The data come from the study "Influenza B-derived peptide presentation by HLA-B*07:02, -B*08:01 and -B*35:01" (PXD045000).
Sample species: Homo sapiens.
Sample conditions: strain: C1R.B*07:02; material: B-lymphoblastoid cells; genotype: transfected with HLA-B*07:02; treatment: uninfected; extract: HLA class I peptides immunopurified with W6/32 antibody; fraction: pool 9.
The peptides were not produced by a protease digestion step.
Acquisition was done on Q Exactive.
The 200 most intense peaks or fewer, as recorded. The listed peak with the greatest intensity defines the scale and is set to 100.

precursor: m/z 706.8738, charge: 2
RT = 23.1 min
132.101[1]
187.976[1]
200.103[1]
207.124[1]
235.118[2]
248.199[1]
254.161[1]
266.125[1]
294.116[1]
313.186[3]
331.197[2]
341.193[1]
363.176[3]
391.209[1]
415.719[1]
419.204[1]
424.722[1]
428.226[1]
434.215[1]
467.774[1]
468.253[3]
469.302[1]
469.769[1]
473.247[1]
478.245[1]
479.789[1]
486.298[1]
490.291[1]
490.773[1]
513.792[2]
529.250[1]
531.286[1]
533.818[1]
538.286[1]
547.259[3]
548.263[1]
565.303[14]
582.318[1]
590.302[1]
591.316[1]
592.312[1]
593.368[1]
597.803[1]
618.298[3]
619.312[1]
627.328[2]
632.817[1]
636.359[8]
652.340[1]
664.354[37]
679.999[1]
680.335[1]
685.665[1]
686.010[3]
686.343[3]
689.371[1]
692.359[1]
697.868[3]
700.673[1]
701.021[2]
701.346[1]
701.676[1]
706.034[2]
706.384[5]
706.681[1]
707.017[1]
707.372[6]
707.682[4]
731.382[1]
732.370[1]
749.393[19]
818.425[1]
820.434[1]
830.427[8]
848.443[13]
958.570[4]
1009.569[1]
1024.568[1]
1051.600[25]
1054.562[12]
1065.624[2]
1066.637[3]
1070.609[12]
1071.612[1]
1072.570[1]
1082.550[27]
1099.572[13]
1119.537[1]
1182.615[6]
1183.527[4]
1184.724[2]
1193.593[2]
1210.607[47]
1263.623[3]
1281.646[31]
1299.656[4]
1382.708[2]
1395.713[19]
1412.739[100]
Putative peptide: SPRSHVPSPHQAL (confidence 0.99)
Modifications: none; Calculated mass: 1411.7320 Da; Cleavages seen: 9 of 12; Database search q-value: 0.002; Protein: Adrenocortical dysplasia protein homolog (ACD, Q96AP0); Protein positions: 349-361; Precursor neutral mass: 1411.733 Da; Order not fixed by the main ion series: S1-R3, H5-V6
Interpreted peaks:
mz,ion
132.101,y1
200.103,QA internal
207.124,PH-CO internal
235.118,PH internal
254.161,PR internal
266.125,HQ internal
313.186,y3-H2O
331.197,y3
341.193,b3
363.176,PHQ internal
415.719,b8-H2O++
419.204,PSPH internal
424.722,b8++
428.226,b4
434.215,PHQA internal
468.253,y4
473.247,b9++
547.259,PSPHQ internal
548.263,PSPHQ internal isotope
565.303,y5
618.298,PSPHQA internal
632.817,b12-NH3++
636.359,a6
652.340,y6
664.354,b6
697.868,precursor-H2O++
731.382,y7-H2O
732.370,y7-NH3
749.393,y7
830.427,b8-H2O
848.443,b8
1082.550,b10
1182.615,a11
1210.607,b11
1263.623,b12-H2O
1281.646,b12
1412.739,precursor